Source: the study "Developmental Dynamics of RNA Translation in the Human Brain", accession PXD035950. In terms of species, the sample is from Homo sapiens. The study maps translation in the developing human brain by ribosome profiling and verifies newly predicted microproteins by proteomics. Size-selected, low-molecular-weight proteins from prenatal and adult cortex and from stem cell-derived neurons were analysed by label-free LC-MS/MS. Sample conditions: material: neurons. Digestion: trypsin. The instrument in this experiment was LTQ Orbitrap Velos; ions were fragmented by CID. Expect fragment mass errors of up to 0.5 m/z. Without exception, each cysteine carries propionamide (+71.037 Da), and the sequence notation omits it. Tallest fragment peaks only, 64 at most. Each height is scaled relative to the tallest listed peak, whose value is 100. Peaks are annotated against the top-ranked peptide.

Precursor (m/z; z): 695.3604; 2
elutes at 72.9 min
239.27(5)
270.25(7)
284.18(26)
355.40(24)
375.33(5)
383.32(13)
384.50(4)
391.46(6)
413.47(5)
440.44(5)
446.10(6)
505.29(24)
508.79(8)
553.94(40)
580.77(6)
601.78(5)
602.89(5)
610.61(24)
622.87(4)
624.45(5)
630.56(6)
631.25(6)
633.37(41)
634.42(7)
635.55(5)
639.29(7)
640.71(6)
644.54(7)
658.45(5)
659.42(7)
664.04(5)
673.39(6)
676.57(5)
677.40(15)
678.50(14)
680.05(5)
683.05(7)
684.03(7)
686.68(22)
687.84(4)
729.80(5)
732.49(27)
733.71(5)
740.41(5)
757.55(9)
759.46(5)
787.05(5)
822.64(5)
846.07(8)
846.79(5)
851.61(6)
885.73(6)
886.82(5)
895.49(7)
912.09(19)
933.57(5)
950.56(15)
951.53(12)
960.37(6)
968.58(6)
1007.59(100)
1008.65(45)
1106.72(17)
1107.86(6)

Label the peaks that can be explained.
| m/z | ion |
|---|---|
| 505.29 | y4 |
| 633.37 | y5 +Q |
| 732.49 | y6 +V |
| 950.56 | y7 +W[Dioxidation] |
| 1007.59 | y8 +G |
| 1106.72 | y9 +V |
| 553.94 | y9++ |
| 610.61 | y10++ +L |
| 284.18 | b3 +LGL |
| 383.32 | b4 +V |
| 440.44 | b5 +G |
| 658.45 | b6 +W[Dioxidation] |
| 757.55 | b7 +V |
| 885.73 | b8 +Q |
| 933.57 | y7-NH3 |
| 355.40 | a4 |
| 686.68 | precursor-H2O++ |
| 384.50 | b4 iso1 |
| 634.42 | y5 iso1 |
| 951.53 | y7 iso1 |
| 1008.65 | y8 iso1 |
| 1107.86 | y9 iso1 |

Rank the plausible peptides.
LGLVGW[Dioxidation]VQNTDR
Confidence: 90%
Other candidates: -

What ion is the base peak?
At m/z 1007.59: y8, corresponding to the last 8 residues (GWVQNTDR), charge 1+.